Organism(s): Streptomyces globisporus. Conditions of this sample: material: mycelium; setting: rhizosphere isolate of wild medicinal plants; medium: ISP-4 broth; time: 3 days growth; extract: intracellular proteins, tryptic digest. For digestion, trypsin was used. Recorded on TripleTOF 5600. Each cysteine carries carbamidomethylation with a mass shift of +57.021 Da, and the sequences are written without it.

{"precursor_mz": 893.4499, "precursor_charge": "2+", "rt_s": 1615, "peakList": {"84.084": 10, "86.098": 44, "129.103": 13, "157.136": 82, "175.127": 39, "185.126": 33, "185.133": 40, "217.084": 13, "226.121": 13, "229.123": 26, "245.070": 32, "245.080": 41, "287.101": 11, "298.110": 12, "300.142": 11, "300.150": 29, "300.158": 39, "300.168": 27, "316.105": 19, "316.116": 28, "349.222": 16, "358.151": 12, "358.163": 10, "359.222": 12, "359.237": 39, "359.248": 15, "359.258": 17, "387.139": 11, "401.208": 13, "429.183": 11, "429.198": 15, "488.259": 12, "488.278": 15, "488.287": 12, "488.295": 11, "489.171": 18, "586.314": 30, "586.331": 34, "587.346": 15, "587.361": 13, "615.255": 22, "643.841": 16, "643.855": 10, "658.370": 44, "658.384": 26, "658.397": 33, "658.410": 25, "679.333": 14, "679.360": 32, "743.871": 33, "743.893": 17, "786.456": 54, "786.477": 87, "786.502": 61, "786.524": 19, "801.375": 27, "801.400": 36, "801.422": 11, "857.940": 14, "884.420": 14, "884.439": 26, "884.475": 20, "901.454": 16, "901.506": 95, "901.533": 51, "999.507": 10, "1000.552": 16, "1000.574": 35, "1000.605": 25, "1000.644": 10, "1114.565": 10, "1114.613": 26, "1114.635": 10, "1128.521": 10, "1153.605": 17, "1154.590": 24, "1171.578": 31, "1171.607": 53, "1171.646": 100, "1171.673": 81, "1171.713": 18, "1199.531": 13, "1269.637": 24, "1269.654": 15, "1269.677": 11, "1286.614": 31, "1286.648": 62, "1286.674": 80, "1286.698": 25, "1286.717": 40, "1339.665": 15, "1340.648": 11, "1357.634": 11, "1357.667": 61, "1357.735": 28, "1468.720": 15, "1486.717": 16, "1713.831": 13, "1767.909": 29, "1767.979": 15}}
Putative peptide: ALDEADGNVDKAVEALR
How sure: 0.99
Modified residues: none | Formula: C74H124N22O29 | Theoretical neutral mass: 1784.8905 Da | Intensity explained: 40% | Cleavages seen: 14 of 16 | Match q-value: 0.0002 | Protein match: Elongation factor Ts (tsf, A0ABM9GP53) | Protein positions: 26-42 | Observed mass: 1784.885 Da | Stretches of unproven order: A15-R17
Interpreted peaks:
L/I immonium	86.098
a2	157.136
b2	185.126
b3	300.158
internal-DEA	316.116
internal-LDE	358.163
y3	359.237
b4	429.198
y4	488.287
y11^2	586.331
y5	587.346
b6	615.255
y12^2	643.841
y6	658.384
y13^2	679.360
y14^2	743.871
y7	786.477
y15^2	801.400
y16^2	857.940
precursor-H2O^2	884.439
y8-NH3	884.475
y8	901.506
y9	1000.574
y10	1114.613
b11	1128.521
y11	1171.646
b12	1199.531
y12-NH3	1269.637
y12	1286.674
y14-H2O	1468.720